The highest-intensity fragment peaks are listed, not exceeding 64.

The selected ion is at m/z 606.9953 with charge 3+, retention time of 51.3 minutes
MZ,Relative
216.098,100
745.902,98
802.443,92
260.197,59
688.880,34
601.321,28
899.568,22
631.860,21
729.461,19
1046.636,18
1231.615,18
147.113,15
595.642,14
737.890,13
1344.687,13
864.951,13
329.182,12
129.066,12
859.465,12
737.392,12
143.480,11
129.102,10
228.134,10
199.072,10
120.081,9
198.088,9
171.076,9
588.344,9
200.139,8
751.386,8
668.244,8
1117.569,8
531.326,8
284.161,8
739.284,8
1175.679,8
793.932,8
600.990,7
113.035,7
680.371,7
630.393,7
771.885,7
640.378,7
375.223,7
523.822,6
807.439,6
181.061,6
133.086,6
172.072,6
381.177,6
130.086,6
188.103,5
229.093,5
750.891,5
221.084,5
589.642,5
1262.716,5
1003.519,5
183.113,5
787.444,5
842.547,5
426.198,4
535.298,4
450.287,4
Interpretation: TNINNSEFGIVVRDLK (confidence 99%)
Modifications: none
Elemental formula: C79H131N23O26
Matched intensity: 78%
Cleavages seen: 15 of 15
Taxon: Caenorhabditis elegans
Order not shown by the fragments: none
Interpreted peaks: 120.081 = immonium F; 129.102 = y1-H2O; 130.086 = y1-NH3; 147.113 = y1; 188.103 = a2; 198.088 = b2-H2O; 199.072 = b2-NH3; 200.139 = NI-CO internal; 216.098 = b2; 228.134 = NI internal; 229.093 = NN internal; 260.197 = y2; 329.182 = b3; 375.223 = y3; 426.198 = b4-NH3; 450.287 = y8 2+; 523.822 = y9 2+; 531.326 = y4; 535.298 = y14 3+; 588.344 = y10 2+; 600.990 = precursor-H2O 3+; 601.321 = precursor-NH3 3+; 630.393 = y5; 631.860 = y11 2+; 680.371 = y12-NH3 2+; 688.880 = y12 2+; 729.461 = y6; 737.392 = y13-NH3 2+; 737.890 = y13-NH3 2+ isotope; 745.902 = y13 2+; 771.885 = b14-NH3 2+; 793.932 = y14-NH3 2+; 802.443 = y14 2+; 842.547 = y7; 859.465 = y15 2+; 899.568 = y8; 1046.636 = y9; 1175.679 = y10; 1262.716 = y11

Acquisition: The biological source of the sample is Caenorhabditis elegans. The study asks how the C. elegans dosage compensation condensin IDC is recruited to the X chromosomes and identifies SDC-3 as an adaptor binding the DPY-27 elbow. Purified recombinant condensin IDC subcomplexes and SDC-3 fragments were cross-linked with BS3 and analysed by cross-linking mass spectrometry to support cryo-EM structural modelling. Recombinant proteins cross-linked with 0.5 mM BS3, cross-linked bands excised from SDS-PAGE, in-gel trypsin digest; Vanquish Neo with 50 cm µPAC Neo column, 60 min gradient; Orbitrap Ascend DDA, stepped HCD. The sample: treatment: BS3 cross-linking; dose: 0.5 mM BS3; extract: in-gel trypsin digest of cross-linked bands. The protease here was trypsin. MS used: Orbitrap Ascend.